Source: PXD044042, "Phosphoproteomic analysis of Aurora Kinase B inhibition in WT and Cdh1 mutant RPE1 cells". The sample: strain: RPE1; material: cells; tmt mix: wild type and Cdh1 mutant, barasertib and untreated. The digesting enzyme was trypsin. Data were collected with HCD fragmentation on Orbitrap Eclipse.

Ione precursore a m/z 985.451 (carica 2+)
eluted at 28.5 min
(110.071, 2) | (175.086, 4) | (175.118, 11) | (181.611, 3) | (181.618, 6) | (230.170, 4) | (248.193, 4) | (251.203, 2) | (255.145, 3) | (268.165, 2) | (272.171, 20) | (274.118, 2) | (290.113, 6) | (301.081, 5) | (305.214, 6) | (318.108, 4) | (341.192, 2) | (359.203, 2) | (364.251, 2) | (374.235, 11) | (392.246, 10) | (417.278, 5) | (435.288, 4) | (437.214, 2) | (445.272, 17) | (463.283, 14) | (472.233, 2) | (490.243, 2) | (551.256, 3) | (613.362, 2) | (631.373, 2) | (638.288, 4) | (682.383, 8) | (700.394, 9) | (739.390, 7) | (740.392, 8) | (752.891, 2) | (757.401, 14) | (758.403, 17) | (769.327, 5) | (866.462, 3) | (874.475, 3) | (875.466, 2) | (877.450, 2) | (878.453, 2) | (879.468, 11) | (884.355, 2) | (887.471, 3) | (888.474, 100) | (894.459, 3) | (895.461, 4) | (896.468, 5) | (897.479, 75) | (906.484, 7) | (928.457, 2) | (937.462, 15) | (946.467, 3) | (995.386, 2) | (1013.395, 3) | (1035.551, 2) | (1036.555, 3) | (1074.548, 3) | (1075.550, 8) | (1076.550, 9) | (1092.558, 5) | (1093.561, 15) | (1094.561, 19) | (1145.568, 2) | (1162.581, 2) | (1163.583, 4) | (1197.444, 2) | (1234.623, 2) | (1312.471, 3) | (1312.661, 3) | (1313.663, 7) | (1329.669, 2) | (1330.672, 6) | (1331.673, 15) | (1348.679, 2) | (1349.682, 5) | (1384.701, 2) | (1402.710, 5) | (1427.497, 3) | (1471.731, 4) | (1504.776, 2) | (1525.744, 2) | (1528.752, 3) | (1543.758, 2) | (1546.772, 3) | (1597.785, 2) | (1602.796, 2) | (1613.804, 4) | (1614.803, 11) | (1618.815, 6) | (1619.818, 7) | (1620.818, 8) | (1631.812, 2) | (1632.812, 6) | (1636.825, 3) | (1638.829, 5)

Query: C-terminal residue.
Arginine [R].

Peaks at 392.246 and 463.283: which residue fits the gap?
Here the gap is 71.037, a match for alanine (A) with its residue mass of 71.037.

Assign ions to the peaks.
110.071: immonium H; 175.118: y1; 255.145: y2-NH3; 272.171: y2; 305.214: intact tag; 341.192: y3-H2O; 359.203: y3; 364.251: a1; 392.246: b1; 435.288: a2; 445.272: b2-H2O; 463.283: b2; 472.233: y4-H2O; 490.243: y4; 613.362: b4-H2O; 631.373: b4; 700.394: b5-H3PO4; 739.390: y7-H2O; 757.401: y7; 894.459: y8; 1074.548: y10-H3PO4

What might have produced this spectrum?
[TMTpro]-SAPAS[Phospho]PT[Phospho]HPGLMSPR (confidence 95%)